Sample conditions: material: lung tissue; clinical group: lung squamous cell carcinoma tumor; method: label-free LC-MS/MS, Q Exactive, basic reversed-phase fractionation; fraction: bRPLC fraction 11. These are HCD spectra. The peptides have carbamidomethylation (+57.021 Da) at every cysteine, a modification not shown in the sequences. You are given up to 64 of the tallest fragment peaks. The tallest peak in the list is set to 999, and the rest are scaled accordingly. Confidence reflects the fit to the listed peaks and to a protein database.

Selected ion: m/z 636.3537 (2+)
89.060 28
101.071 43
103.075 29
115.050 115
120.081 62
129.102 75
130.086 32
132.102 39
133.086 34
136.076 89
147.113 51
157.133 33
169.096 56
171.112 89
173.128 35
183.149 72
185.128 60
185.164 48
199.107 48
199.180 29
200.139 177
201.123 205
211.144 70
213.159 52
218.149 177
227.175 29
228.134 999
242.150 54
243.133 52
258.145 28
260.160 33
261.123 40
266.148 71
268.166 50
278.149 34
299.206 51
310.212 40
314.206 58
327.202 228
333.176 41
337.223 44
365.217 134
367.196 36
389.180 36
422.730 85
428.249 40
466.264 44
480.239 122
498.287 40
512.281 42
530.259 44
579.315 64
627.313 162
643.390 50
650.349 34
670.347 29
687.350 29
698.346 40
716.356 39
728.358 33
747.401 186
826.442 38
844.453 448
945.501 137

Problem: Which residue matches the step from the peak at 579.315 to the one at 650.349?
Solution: For a gap of 71.034, the match is alanine (A), with residue mass 71.037.

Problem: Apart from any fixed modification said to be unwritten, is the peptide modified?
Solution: Yes, modified as follows: carbamylation on the N-terminus.

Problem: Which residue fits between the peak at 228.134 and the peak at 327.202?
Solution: The match is valine (V): gap 99.068, residue mass 99.068.

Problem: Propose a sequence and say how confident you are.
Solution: {"[Carbamyl]-ALVTPPAVFDAK": "very high, 99%"}

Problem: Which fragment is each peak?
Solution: 147.113 [y1], 218.149 [y2], 333.176 [y3], 480.239 [y4], 579.315 [y5], 650.349 [y6], 747.401 [y7], 844.453 [y8], 422.730 [y8++], 945.501 [y9], 115.050 [b1], 228.134 [b2], 327.202 [b3], 428.249 [b4], 129.102 [y1-H2O], 130.086 [y1-NH3], 201.123 [y2-NH3], 826.442 [y8-H2O], 200.139 [a2], 299.206 [a3], 169.096 [int(PA)], 171.112 [int(AV)], 185.164 [int(LV-CO)], 199.107 [int(TP)], 213.159 [int(LV)], 266.148 [int(PPA)], 268.166 [int(PAV)], 314.206 [int(LVT)], 365.217 [int(PPAV)], 367.196 [int(TPPA)], 512.281 [int(PPAVF)], 530.259 [int(PAVFD)], 627.313 [int(PPAVFD)], 120.081 [imm F]

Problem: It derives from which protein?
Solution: Annexin A3 (ANXA3, P12429), residues 86 to 97.

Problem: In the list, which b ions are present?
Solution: b1, b2, b3 and b4.